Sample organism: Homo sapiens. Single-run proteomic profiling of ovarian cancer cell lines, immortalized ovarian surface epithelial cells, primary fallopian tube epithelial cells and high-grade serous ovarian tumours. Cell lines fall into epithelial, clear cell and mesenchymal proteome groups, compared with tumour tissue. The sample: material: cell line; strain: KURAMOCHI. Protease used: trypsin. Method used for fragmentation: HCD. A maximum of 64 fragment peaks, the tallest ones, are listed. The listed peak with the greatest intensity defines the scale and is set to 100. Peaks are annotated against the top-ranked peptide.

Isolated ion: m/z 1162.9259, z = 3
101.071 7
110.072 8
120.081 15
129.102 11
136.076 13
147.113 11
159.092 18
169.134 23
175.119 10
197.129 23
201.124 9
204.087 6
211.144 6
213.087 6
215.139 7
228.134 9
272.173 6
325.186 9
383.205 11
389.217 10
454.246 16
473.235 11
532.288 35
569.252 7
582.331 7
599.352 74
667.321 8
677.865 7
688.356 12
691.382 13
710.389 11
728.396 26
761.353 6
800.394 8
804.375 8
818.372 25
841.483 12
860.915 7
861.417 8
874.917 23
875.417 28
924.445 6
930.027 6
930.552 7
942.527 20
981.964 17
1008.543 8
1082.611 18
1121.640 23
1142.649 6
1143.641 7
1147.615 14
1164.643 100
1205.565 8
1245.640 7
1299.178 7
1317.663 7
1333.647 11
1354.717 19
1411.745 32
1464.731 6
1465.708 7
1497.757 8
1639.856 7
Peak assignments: 147.113 is y1 | 389.217 is y3 | 599.352 is y5 | 728.396 is y6 | 841.483 is y7 | 942.527 is y8 | 1142.649 is y10 | 1354.717 is y12 | 677.865 is y12^2+ | 1411.745 is y13 | 1639.856 is y15 | 197.129 is b2 | 383.205 is b3 | 454.246 is b4 | 688.356 is b6 | 1205.565 is b11 | 1333.647 is b12 | 667.321 is b12^2+ | 761.353 is b14^2+ | 818.372 is b15^2+ | 874.917 is b16^2+ | 924.445 is b17^2+ | 981.964 is b18^2+ | 129.102 is y1-H2O | 582.331 is y5-NH3 | 710.389 is y6-H2O | 169.134 is a2 | 201.124 is SL internal | 211.144 is PL internal | 213.087 is PD internal | 215.139 is LT internal | 228.134 is NI internal | 325.186 is PLN internal | 101.071 is Q immonium | 110.072 is H immonium | 120.081 is F immonium | 159.092 is W immonium | 875.417 is b16^2+ M+1
Proposed sequence: PVWAPHPTDGFQMGNIVDIGPDSLTIEPLNQK, probability 99%
Elemental formula: C157H240N40O48S
Monoisotopic mass: 3485.7289 Da
Error: +7.7 ppm
Bond coverage: 20 of 31
Source protein: Unconventional myosin-VI (MYO6, Q9UM54)
Precursor neutral mass: 3485.756 Da